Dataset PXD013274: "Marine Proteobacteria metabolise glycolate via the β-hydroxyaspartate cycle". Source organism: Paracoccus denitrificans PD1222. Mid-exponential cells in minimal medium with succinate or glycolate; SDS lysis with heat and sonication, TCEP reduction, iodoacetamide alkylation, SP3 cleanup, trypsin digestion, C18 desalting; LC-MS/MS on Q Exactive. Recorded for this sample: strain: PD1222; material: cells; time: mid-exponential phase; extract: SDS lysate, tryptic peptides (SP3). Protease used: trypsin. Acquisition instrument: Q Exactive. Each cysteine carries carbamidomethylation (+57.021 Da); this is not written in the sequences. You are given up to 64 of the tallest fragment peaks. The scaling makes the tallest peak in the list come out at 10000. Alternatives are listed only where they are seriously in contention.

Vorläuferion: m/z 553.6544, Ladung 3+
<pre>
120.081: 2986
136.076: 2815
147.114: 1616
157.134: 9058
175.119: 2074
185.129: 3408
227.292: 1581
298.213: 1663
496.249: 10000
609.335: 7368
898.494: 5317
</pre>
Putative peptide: AILPTLAGEALLSYAR (prob. 90%)
Chemical formula: C76H127N19O22
Mass error: +0.6 ppm
Protein match: Transcriptional regulator, LysR family (Pden_1020, A1B0T7)
Organism: Paracoccus denitrificans
Observed mass: 1657.941 Da
Stretches of unproven order: A1-I2, P4-L11, S13-A15
Ions assigned:
175.119 → y1
496.249 → y4
609.335 → y5
185.129 → b2
298.213 → b3
157.134 → a2
136.076 → immonium Y